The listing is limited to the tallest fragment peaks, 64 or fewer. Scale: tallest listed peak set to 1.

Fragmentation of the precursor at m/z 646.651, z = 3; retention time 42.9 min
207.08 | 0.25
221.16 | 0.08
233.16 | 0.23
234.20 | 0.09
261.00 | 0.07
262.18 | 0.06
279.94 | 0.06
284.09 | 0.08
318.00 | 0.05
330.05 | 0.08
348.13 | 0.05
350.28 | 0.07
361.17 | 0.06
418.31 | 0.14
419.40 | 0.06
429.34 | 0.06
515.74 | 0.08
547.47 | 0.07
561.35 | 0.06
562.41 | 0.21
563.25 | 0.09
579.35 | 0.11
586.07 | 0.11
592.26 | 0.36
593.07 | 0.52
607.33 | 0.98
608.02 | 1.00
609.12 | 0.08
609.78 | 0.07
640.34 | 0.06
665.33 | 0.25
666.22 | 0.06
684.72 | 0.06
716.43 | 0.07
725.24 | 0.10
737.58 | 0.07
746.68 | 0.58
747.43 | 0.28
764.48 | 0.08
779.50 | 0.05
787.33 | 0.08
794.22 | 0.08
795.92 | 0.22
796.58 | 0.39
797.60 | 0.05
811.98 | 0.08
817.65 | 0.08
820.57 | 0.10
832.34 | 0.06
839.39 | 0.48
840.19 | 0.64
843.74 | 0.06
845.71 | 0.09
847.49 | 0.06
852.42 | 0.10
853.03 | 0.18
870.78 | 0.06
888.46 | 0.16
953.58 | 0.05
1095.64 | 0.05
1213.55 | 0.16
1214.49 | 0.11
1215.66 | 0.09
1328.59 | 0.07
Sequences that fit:
1) YPSVYDPYGPRPQPSSK	99%
Monoisotopic mass: 1936.9319 Da; Share of listed intensity explained: 41%; Bond coverage: 8 of 16; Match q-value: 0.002; Residues the ladder does not order: Y1-P2, P7-Y8, G9-Q13, P14-S15, S16-K17
Interpreted peaks: 418.31: y4, 953.58: y9, 1213.55: y11, 607.33: y11 2+, 1328.59: y12, 665.33: y12 2+, 746.68: y13 2+, 795.92: y14 2+, 839.39: y15 2+, 261.00: b2, 348.13: b3, 725.24: b6, 853.03: b15 2+, 330.05: b3-H2O, 429.34: b4-H2O, 561.35: b10-H2O 2+, 233.16: a2, 592.26: b5-H2O or y16 3+, 1214.49: y11 iso1

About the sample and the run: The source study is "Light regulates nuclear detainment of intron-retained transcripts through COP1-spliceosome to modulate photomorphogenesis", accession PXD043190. Organism: Arabidopsis thaliana. Cleaved with trypsin. The fragmentation method was HCD, and the measurements were made on Orbitrap Fusion. MS2 resolution: low (0.5 m/z tolerance).